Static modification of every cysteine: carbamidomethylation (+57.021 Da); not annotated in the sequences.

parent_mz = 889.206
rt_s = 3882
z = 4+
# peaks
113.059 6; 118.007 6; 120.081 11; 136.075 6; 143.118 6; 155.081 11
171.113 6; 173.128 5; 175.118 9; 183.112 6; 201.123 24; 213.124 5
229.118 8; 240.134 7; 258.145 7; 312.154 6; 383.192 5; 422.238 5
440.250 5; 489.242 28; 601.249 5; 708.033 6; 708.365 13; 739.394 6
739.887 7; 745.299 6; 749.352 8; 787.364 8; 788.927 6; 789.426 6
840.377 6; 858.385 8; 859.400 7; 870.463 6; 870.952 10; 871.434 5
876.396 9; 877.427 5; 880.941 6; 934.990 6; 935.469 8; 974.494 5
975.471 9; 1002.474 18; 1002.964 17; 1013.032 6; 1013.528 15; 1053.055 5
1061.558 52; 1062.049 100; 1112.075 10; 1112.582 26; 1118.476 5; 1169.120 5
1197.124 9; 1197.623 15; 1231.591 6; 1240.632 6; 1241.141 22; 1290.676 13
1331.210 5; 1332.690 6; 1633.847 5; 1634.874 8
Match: EVTSDSGSIVVSGLTPGVEYVYTIQVLRDGQER
Reliability: 90%
Chemical formula: C154H249N41O55; Matched intensity: 47%; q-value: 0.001; Protein match: Fibronectin (FN1, P02751); Position in protein: 1130-1162
Fragment annotation: 136.075 (immonium Y), 175.118 (y1), 201.123 (a2), 229.118 (b2), 240.134 (internal GSI-18), 258.145 (internal GSI), 312.154 (b3-18), 383.192 (internal PGVE), 489.242 (y4), 601.249 (b6-18), 708.033 (y18^3), 708.365 (y18^3 iso1), 739.394 (y12^2), 745.299 (b8-18), 788.927 (y13^2), 789.426 (y13^2 iso1), 858.385 (b9-18), 870.463 (y14^2), 876.396 (b9), 934.990 (y15^2), 975.471 (b10), 1013.032 (y17^2), 1053.055 (y18-17^2), 1061.558 (y18^2), 1112.075 (y19^2), 1112.582 (y19^2 iso1), 1197.124 (y21^2), 1197.623 (y21^2 iso1), 1240.632 (y22^2), 1331.210 (y24-17^2)

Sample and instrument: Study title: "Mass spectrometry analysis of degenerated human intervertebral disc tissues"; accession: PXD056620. Sample species: Homo sapiens. Recorded for this sample: material: intervertebral disc; clinical group: degenerative disc disease. The protease here was trypsin. Spectra from Q Exactive HF, fragmentation method HCD.